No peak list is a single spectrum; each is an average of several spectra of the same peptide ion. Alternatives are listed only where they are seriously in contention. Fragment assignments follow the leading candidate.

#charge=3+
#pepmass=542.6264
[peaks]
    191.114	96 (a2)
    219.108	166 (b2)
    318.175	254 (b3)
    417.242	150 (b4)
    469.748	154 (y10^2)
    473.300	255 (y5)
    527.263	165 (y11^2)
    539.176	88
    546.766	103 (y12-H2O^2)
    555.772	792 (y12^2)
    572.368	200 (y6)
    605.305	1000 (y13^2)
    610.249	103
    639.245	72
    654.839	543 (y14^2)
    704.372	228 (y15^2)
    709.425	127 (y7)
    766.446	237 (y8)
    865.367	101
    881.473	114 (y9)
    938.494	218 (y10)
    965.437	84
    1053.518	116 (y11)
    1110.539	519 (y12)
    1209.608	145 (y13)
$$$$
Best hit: AFVVVGDGDGHVGLGVK
Assignment confidence: 99%
Modified residues: none
Chemical formula: C73H116N20O22
Share of listed intensity explained: 93%
Residues whose order the peaks leave open: A1-F2, G13-K17

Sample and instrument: The sample was sourced from Zea mays. Fragmented using CID.